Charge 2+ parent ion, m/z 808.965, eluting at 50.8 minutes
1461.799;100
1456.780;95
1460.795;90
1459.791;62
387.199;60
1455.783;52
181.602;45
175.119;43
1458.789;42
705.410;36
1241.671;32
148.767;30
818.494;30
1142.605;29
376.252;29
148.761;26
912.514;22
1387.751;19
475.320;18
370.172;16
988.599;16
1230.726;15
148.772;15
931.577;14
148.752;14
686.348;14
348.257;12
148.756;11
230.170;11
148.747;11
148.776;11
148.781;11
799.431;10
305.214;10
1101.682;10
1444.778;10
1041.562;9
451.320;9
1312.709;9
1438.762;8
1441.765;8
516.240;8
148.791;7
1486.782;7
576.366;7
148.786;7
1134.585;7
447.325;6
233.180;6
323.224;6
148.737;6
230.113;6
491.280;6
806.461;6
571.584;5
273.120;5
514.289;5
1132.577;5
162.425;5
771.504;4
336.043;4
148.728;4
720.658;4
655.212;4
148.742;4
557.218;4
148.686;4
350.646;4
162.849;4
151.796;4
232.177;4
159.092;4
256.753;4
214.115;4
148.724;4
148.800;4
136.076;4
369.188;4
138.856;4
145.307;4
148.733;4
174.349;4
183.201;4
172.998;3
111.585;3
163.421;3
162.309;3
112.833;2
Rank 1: [TMTpro]-AVTEILGIEPDR, probability 99%
Modifications: a TMTpro tag on the N-terminus; Molecular formula: C65[13C]7H122N16[15N]2O23; Explained intensity: 34%; Protein match: Translin (Tsn, Q62348); Position in protein: 118-129; Precursor neutral mass: 1615.915 Da
Annotation:
175.119: y1
273.120: y2-NH3
305.214: cleaved tag
348.257: a1
369.188: y3-H2O
370.172: y3-NH3
376.252: b1
387.199: y3
447.325: a2
475.320: b2
516.240: y4
576.366: b3
686.348: y6
705.410: b4
799.431: y7
818.494: b5
912.514: y8
931.577: b6
988.599: b7
1041.562: y9
1101.682: b8
1142.605: y10
1230.726: b9
1241.671: y11

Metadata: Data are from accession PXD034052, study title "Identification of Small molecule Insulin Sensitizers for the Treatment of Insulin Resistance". The sample analysed here came from Mus musculus. The study develops a luminescence-based high-throughput assay for GLUT4 translocation and identifies a small-molecule insulin sensitizer that acts through Unc119 proteins, independently of PPAR. Proteomics samples were TMTpro 16-plex labelled, pooled and fractionated, so each run holds a mix of conditions. Sample conditions: multiplex: pooled TMTpro-16plex channels of mixed experimental conditions. Proteolytic enzyme: trypsin. Instrument: Orbitrap Eclipse, HCD.